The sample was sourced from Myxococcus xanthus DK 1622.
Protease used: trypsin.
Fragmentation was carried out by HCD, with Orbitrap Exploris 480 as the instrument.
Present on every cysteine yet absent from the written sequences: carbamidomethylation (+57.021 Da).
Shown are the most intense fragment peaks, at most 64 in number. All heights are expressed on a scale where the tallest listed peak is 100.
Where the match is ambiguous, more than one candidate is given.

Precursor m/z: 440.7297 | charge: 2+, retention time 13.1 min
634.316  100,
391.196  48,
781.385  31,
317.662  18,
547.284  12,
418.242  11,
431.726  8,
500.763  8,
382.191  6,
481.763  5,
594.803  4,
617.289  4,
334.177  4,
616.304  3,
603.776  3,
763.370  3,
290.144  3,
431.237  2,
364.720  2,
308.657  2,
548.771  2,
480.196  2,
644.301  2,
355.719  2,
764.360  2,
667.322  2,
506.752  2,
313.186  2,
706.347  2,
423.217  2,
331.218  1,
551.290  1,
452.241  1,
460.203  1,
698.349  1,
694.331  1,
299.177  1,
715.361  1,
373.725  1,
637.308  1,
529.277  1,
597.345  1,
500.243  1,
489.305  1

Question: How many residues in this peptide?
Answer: Residue count: 7.

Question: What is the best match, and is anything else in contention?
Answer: VFSEKDR
Reliability: confident, 99%

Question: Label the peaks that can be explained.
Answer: 290.144 y(2), 418.242 y(3), 547.284 y(4), 634.316 y(5), 317.662 y(5)++, 781.385 y(6), 391.196 y(6)++, 334.177 b(3), 706.347 b(6), 529.277 y(4)-H2O, 616.304 y(5)-H2O, 617.289 y(5)-NH3, 308.657 y(5)-H2O++, 763.370 y(6)-H2O, 764.360 y(6)-NH3, 382.191 y(6)-H2O++, 431.726 parent-H2O++, 460.203 int. SEKD

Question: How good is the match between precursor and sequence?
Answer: m/z (calc) = 440.7298; error = -0.2 ppm.

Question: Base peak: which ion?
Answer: The identity of the m/z 634.316 peak is y(5): the last 5 residues (SEKDR), charge 1+.